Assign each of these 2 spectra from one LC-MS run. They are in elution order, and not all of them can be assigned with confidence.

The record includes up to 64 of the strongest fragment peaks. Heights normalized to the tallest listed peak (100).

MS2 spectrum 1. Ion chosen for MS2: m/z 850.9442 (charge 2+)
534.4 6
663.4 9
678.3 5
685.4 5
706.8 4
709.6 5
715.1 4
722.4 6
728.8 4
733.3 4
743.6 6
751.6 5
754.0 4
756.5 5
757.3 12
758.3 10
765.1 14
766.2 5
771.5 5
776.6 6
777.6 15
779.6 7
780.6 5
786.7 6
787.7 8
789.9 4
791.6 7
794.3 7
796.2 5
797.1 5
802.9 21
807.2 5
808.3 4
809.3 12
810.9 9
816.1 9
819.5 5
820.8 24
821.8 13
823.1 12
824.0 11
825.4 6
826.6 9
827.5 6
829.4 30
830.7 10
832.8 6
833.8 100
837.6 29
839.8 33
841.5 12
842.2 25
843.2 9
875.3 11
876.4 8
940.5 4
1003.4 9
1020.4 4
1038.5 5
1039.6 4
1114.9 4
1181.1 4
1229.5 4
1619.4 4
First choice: ALQEQKKPDETTGQK, 80%
Fragment annotation: p-H2O 2+ (842.2); b7-NH3 (809.3); y8 (875.3); b7 (826.6); y6 (663.4); y9 (1003.4); y8 M+1 (876.4); y5 (534.4); b7 M+1 (827.5); b9 (1038.5)

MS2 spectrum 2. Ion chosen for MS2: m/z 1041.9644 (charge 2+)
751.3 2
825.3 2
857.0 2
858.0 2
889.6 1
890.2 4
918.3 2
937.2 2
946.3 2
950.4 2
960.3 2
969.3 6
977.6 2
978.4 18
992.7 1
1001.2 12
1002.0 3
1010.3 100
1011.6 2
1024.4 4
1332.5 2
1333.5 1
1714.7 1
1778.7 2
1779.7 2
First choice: AIGEM(+15.99)HSEM(+15.99)ASRPSFDSAK, 90%
Fragment annotation: b18 2+ (969.3); y7 (751.3); y9-NH3 (977.6); b16 (1778.7); b12 (1332.5); b16 M+1 (1779.7); b12 M+1 (1333.5)

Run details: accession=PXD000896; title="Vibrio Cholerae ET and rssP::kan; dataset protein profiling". The sample is from Vibrio cholerae. The peptides result from digestion with trypsin. The instrument used was LTQ Orbitrap Velos. Fragment masses are of low resolution, good to about 0.5 m/z.